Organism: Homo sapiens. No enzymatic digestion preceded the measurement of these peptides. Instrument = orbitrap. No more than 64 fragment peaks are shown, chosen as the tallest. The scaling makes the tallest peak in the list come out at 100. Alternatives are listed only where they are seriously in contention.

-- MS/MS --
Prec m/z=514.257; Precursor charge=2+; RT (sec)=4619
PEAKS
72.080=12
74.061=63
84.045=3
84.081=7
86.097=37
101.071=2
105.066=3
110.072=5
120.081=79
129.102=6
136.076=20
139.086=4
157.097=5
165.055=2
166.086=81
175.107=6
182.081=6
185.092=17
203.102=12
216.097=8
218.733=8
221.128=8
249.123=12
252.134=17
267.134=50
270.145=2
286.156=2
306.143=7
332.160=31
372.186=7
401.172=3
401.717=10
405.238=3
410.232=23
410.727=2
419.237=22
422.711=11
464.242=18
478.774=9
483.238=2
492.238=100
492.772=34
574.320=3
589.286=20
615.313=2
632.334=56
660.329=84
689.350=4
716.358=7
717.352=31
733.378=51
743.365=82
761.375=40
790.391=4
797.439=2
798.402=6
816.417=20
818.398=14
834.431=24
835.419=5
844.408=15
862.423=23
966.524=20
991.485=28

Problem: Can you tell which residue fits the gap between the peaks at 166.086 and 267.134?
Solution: They sit 101.048 apart, and that matches threonine (T) (residue mass 101.048).

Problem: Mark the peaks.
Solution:
ion	m/z
immonium T	74.061
immonium F	120.081
y1	166.086
TT-28 internal	175.107
TT-18 internal	185.092
TT internal	203.102
y2-18	249.123
PAT-18 internal	252.134
y2	267.134
PAT internal	270.145
b7-18^2+	372.186
b8-18^2+	422.711
a4	464.242
b4	492.238
b5	589.286
a6	632.334
b6	660.329
a7	733.378
b7-18	743.365
b7	761.375
a8	834.431
b8-18	844.408
b8	862.423

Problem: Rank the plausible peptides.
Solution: RMGFPATTF
How sure: 99%
Lower-ranked matches: nothing close

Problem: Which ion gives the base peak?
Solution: Peak at m/z 492.238, assigned b4: the first 4 residues (RMGF), charge 1+.

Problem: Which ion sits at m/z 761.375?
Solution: The peak at m/z 761.375 is b7: the first 7 residues (RMGFPAT), charge 1+.